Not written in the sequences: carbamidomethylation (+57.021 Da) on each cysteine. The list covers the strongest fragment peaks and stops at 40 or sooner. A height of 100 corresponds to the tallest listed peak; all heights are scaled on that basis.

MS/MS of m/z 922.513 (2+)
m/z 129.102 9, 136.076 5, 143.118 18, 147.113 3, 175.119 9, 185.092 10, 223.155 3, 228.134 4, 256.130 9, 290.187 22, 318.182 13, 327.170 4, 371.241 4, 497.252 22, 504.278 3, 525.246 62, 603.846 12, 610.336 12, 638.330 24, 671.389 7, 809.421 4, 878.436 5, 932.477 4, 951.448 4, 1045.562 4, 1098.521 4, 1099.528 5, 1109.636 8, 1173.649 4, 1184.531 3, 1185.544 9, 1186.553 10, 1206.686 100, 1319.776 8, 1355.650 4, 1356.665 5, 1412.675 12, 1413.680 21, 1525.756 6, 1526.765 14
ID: (pyro)-QYLHLPPEIVPASLQR (90%)
PTMs: cyclisation to pyroglutamate on the N-terminus
Calculated monoisotopic mass: 1842.9992 Da
Intensity explained: 57%
Bond coverage: 5 of 15
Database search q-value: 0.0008
Measured neutral mass: 1843.011 Da
Residues the ladder does not order: Q1-H4, P7-V10, P11-Q15
Ion assignments: 136.076 (imm(Y)), 175.119 (y1), 256.130 (int. PAS), 497.252 (a4), 525.246 (b4), 603.846 (y11++), 610.336 (a5), 638.330 (b5), 671.389 (y6), 1109.636 (y10), 1206.686 (y11), 1319.776 (y12)

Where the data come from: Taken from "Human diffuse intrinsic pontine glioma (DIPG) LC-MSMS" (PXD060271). Taxon: Homo sapiens. Sample details: material: cells; extract: anti-Flag immunoprecipitation. The protease here was trypsin. Data were collected with HCD fragmentation on Q Exactive HF.